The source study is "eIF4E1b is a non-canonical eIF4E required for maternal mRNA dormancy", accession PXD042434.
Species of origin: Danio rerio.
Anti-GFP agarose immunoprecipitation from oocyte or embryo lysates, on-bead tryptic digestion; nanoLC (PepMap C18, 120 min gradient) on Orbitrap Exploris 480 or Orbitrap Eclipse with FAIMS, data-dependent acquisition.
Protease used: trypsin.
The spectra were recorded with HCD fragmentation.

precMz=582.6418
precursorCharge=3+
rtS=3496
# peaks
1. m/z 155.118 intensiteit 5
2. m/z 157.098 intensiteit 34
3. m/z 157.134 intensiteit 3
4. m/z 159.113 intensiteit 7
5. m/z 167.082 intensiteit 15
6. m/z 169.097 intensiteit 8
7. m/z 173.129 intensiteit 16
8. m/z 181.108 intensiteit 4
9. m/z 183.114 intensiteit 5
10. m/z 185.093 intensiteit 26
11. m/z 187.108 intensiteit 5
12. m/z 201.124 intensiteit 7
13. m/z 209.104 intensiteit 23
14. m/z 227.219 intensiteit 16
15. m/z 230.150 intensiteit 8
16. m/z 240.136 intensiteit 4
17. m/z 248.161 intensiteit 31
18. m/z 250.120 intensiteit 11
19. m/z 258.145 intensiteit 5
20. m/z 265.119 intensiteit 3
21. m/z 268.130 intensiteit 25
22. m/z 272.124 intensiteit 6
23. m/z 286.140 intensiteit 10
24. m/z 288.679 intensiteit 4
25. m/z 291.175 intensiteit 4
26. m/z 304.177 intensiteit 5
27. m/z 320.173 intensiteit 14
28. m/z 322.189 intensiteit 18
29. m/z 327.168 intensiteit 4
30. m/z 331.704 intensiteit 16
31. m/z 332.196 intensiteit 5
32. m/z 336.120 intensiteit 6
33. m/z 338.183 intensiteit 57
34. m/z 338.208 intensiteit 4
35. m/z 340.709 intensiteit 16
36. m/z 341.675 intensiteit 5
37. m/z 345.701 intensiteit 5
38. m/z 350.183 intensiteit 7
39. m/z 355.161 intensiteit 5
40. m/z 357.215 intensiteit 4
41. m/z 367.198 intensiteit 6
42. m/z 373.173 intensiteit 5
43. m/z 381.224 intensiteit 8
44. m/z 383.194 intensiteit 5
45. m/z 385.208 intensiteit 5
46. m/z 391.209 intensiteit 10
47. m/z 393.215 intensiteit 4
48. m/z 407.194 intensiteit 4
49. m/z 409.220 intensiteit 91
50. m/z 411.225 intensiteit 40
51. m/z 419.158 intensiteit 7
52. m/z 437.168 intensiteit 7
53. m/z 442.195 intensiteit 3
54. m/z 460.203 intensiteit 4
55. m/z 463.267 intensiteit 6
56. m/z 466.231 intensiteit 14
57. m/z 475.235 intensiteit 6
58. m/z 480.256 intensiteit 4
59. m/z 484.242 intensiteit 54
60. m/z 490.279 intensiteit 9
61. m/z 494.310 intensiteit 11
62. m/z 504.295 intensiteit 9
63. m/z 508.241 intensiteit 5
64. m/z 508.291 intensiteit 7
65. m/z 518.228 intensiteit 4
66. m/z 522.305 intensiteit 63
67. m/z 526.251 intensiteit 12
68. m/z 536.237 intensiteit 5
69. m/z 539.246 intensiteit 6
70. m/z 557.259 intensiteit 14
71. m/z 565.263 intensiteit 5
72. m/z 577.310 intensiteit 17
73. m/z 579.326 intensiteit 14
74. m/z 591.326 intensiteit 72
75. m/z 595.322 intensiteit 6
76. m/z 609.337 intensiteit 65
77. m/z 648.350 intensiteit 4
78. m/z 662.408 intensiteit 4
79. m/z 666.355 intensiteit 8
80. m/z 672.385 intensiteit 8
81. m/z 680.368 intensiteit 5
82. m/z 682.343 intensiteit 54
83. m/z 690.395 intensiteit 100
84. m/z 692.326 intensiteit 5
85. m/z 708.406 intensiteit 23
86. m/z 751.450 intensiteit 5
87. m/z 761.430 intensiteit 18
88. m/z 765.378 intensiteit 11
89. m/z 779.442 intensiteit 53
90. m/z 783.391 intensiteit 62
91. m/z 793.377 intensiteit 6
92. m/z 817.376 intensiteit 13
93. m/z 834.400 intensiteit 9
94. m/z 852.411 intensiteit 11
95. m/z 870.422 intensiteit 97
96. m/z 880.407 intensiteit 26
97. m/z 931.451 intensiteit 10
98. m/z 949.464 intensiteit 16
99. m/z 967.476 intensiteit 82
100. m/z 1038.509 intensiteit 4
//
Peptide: SIHALSVAPSTVGDYTK
Est. probability: 99%
Mods: none
Formula: C77H124N20O26
Monoisotopic mass: 1744.8996 Da
Share of listed intensity explained: 81%
Protein match: MICOS complex subunit MIC13 (micos13, Q1LUK1)
Protein positions: 84-100
Measured neutral mass: 1744.904 Da
Fragment annotation: {"int VG": 157.098, "int SV-28": 159.113, "int PS-18": 167.082, "int AP": 169.097, "a2": 173.129, "int HA-28": 181.108, "b2-18": 183.114, "int PS": 185.093, "int SV": 187.108, "b2": 201.124, "int HA": 209.104, "y2-18": 230.150, "int SVA-18": 240.136, "y2": 248.161, "int SVA": 258.145, "int YT": 265.119, "int PST-18": 268.130, "int VGD": 272.124, "int PST": 286.140, "b3-18": 320.173, "int IHA": 322.189, "int GDY": 336.120, "b3": 338.183, "y6(2+)": 341.675, "b7-18(2+)": 345.701, "int TVGD": 373.173, "b8-18(2+)": 381.224, "y7-18(2+)": 383.194, "int PSTV": 385.208, "b4-18": 391.209, "y3-18": 393.215, "b4": 409.220, "y3": 411.225, "int GDYT": 437.168, "y9-18(2+)": 475.235, "y9(2+)": 484.242, "a5": 494.310, "b5-18": 504.295, "y4-18": 508.241, "b5": 522.305, "y4": 526.251, "int PSTVGD": 557.259, "y5-18": 565.263, "b6-18": 591.326, "b6": 609.337, "y6": 682.343, "b7-18": 690.395, "b7": 708.406, "a8": 751.450, "b8-18": 761.430, "y7-18": 765.378, "b8": 779.442, "y7": 783.391, "y8-18": 852.411, "y8": 870.422, "y9-18": 949.464, "y9": 967.476, "y10": 1038.509}